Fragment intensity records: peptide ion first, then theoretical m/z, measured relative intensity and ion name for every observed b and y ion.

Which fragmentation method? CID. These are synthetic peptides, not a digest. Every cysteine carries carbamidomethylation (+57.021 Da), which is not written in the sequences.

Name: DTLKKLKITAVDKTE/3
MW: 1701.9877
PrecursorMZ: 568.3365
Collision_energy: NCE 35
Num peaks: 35
189.105 30 y_3^2
217.082 40 b_2
229.634 10 b_4^2
249.108 100 y_2
296.153 10 y_5^2
330.166 10 b_3
331.671 50 y_6^2
377.203 60 y_3
382.195 50 y_7^2
414.271 270 b_7^2
438.737 70 y_8^2
458.261 40 b_4
470.813 380 b_8^2
492.230 160 y_4
502.785 80 y_9^2
521.337 200 b_9^2
556.856 999 b_10^2
559.327 330 y_10^2
586.356 60 b_5
591.298 200 y_5
606.390 220 b_11^2
623.374 180 y_11^2
662.336 260 y_6
663.903 210 b_12^2
687.422 160 y_12^2
699.440 80 b_6
727.951 729 b_13^2
743.964 100 y_13^2
763.383 340 y_7
778.475 280 b_14^2
794.488 20 y_14^2
827.535 70 b_7
876.467 130 y_8
940.619 60 b_8
1211.772 10 b_11

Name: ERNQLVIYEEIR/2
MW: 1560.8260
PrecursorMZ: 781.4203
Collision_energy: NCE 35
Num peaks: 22
286.151 30 b_2
288.203 420 y_2
400.194 30 b_3
417.246 140 y_3
528.253 40 b_4
546.288 50 y_4
637.822 10 b_10^2
641.337 30 b_5
694.364 10 b_11^2
709.352 200 y_5
716.899 999 y_11^2
740.405 120 b_6
822.436 280 y_6
853.489 170 b_7
921.504 230 y_7
1016.552 90 b_8
1034.588 120 y_8
1145.595 290 b_9
1162.647 80 y_9
1274.638 669 b_10
1276.690 200 y_10
1387.722 110 b_11

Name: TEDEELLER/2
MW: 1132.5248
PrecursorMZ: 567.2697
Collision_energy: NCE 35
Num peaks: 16
175.119 40 y_1
231.098 270 b_2
304.162 170 y_2
346.124 70 b_3
417.246 230 y_3
475.167 80 b_4
516.746 10 y_8^2
530.330 190 y_4
604.210 60 b_5
659.372 180 y_5
717.294 90 b_6
788.415 130 y_6
830.378 70 b_7
903.442 999 y_7
959.420 50 b_8
1032.484 10 y_8

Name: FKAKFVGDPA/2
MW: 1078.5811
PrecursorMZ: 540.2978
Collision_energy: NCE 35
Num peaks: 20
187.108 420 y_2
276.171 140 b_2
302.135 30 y_3
311.689 10 b_5^2
347.208 70 b_3
359.156 160 y_4
361.223 10 b_6^2
447.248 120 b_8^2
458.225 60 y_5
466.764 90 y_9^2
475.303 60 b_4
495.774 380 b_9^2
605.293 70 y_6
622.371 40 b_5
721.440 280 b_6
733.388 80 y_7
778.461 50 b_7
804.425 589 y_8
893.488 999 b_8
990.541 10 b_9

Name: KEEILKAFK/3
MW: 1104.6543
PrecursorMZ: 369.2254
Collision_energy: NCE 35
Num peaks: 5
147.113 166 y_1
360.244 999 y_6^2
365.218 333 y_3
480.282 333 b_8^2
489.287 833 y_8^2

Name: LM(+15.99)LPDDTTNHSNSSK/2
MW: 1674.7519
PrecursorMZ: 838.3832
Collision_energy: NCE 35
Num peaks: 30
261.127 110 b_2
321.177 20 y_3
374.211 210 b_3
435.220 40 y_4
522.252 140 y_5
545.742 30 y_10^2
586.291 40 b_5
603.255 20 y_11^2
651.781 519 y_12^2
659.311 120 y_6
678.298 10 b_12^2
701.317 190 b_6
708.323 879 y_13^2
765.330 20 b_14^2
773.354 110 y_7
781.841 80 y_14^2
802.365 50 b_7
874.401 80 y_8
903.413 10 b_8
975.449 290 y_9
1017.456 40 b_9
1090.476 240 y_10
1154.515 90 b_10
1205.503 60 y_11
1241.547 40 b_11
1302.556 999 y_12
1355.590 30 b_12
1415.640 200 y_13
1442.622 20 b_13
1529.654 30 b_14

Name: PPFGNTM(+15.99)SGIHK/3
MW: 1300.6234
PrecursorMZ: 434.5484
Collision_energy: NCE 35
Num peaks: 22
147.113 75 y_1
195.113 15 b_2
227.642 30 y_4^2
271.158 75 y_5^2
284.172 149 y_2
342.181 30 b_3
344.676 119 y_6^2
395.200 194 y_7^2
397.256 60 y_3
399.203 30 b_4
454.277 194 y_4
480.732 60 y_9^2
513.246 164 b_5
541.309 745 y_5
554.266 179 y_10^2
578.266 477 b_11^2
602.793 999 y_11^2
614.293 253 b_6
688.345 60 y_6
761.329 45 b_7
905.382 15 b_9
1018.466 45 b_10